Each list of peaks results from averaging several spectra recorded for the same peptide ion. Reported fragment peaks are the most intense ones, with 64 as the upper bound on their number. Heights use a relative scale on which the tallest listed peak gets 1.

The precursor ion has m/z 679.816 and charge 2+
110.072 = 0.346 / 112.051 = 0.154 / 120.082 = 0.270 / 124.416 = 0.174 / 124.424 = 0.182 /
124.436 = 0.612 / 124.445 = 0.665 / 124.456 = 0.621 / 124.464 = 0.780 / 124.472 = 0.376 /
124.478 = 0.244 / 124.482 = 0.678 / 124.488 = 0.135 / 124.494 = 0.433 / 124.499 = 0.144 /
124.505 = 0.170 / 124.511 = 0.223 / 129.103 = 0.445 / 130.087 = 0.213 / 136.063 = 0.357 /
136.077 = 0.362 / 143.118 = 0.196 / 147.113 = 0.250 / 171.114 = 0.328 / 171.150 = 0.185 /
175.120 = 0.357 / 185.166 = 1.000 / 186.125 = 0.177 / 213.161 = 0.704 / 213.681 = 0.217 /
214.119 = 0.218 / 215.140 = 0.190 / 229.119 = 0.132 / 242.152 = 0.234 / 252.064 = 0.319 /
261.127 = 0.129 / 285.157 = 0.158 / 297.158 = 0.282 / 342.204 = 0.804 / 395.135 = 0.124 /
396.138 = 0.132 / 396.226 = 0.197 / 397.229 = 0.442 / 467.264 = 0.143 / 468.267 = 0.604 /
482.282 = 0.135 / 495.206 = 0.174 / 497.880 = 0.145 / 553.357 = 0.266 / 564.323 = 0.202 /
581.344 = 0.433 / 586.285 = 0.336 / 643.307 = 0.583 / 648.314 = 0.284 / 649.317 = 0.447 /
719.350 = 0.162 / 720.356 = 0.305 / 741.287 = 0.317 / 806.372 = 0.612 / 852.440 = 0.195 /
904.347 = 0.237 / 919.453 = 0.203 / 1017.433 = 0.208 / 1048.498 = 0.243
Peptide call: IVEIYGPES[+79.9663]SGK
Conf.: low
Not ruled out: IVEIYGPESS[+79.9663]GK, low
Protein match: Protein RecA (recA, P0A7G6)
Location: 62-73
Labelled peaks for the first candidate: 147.113: y1, 741.287: y7, 904.347: y8, 1017.433: y9, 213.161: b2, 342.204: b3, 129.103: y1-H2O, 130.087: y1-NH3, 186.125: y2-H2O, 586.285: y6-H3PO4, 643.307: y7-H3PO4, 806.372: y8-H3PO4, 919.453: y9-H3PO4, 1048.498: y10-H3PO4, 185.166: a2, 136.077: Imm-Y

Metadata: Sample source (organism): Escherichia coli. Note that fragmentation was by HCD.